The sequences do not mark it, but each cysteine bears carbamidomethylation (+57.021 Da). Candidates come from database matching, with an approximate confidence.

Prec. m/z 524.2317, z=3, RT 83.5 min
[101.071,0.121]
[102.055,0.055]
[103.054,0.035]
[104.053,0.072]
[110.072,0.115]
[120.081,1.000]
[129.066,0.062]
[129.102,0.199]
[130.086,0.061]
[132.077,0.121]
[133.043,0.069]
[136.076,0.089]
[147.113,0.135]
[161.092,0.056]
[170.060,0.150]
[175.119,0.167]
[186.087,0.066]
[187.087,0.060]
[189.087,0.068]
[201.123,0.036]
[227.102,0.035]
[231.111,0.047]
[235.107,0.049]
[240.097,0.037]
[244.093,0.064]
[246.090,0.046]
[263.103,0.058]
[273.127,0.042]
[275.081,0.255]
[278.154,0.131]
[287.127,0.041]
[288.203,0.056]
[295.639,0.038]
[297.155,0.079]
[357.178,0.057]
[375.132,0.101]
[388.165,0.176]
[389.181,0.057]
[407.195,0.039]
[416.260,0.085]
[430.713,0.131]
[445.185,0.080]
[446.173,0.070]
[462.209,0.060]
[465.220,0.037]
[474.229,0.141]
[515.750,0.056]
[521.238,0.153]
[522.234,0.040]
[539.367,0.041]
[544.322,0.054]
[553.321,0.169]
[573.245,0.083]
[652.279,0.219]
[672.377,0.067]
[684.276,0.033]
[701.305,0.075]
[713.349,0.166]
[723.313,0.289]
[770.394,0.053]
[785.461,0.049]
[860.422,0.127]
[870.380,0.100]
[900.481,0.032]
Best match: NCIGQQFAMNEMK (confident, 99%)
Mods: only the fixed ones
Molecular formula: C64H103N19O21S3
Theoretical neutral mass: 1569.6738 Da
Mass error: -0.3 ppm
Cleavages seen: 11 of 12
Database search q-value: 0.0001
Source protein: Cytochrome P450 4B1 (Cyp4b1, Q64462)
Location: 452-464
Species: Mus musculus
Precursor neutral mass: 1569.673 Da
Fragment annotation:
mz,ion
147.11,y1
278.15,y2
407.20,y3
521.24,y4
652.28,y5
723.31,y6
870.38,y7
275.08,b2
388.17,b3
445.19,b4
573.25,b5
701.31,b6
129.10,y1-H2O
130.09,y1-NH3
389.18,y3-H2O
684.28,b6-NH3
186.09,internal GQ
244.09,internal NE
246.09,internal MN
375.13,internal MNE
446.17,internal AMNE
101.07,imm(Q)
102.06,imm(E)
104.05,imm(M)
120.08,imm(F)
133.04,imm(C(cam))

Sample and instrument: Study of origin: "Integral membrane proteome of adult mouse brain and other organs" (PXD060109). Source organism: Mus musculus. Label-free quantitative proteomics of integral membrane fractions from brain and other organs of adult wild-type mice, used to compare the abundance of calcium transport systems (PMCA, NCX, SERCA) across tissues. There is one run per tissue. Sample conditions: genotype: wild type; material: kidney; extract: integral membrane fraction (carbonate-extracted); time: adult. The digesting enzyme was trypsin.